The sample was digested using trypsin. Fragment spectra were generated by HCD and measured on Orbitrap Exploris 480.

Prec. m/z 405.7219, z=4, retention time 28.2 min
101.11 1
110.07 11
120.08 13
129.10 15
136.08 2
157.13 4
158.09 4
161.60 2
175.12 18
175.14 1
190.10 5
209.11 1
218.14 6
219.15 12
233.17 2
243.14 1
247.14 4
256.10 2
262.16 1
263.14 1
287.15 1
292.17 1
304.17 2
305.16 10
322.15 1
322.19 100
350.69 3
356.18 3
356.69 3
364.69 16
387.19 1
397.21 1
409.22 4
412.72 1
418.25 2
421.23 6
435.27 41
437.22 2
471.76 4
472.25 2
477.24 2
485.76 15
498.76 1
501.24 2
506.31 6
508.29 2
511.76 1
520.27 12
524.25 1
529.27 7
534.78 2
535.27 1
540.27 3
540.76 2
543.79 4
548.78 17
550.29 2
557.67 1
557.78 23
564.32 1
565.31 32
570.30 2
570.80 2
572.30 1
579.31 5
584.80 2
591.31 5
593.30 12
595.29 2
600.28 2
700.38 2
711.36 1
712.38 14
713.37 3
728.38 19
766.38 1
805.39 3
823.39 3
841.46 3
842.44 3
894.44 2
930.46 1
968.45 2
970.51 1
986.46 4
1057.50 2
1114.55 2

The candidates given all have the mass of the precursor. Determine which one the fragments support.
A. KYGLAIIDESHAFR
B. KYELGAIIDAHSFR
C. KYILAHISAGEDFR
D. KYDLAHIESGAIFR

D - KYDLAHIESGAIFR. Matches (b and y ions) = 4 for A, 7 for B, 6 for C and 18 for D.

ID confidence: confident, 99%
Fragment ions: 175.12 [y1 +R], 322.19 [y2 +F], 161.60 [y2++], 435.27 [y3 +I], 218.14 [y3++], 506.31 [y4 +A], 304.17 [y11++++], 292.17 [b2 +KY], 591.31 [b5 +DLA], 728.38 [b6 +H], 364.69 [b6++], 841.46 [b7 +I], 421.23 [b7++], 970.51 [b8 +E], 485.76 [b8++], 529.27 [b9++ +S], 1114.55 [b10 +G], 557.78 [b10++], 593.30 [b11++ +A], 158.09 [y1-NH3], 305.16 [y2-NH3], 418.25 [y3-NH3], 287.15 [b5-H2O++], 711.36 [b6-NH3], 356.18 [b6-NH3++], 412.72 [b7-NH3++], 477.24 [b8-NH3++], 548.78 [b10-H2O++], 101.11 [a1], 700.38 [a6], 209.11 [int AH], 243.14 [int IE], 387.19 [int IESG], 437.22 [int DLAH], 110.07 [H immonium], 120.08 [F immonium], 136.08 [Y immonium]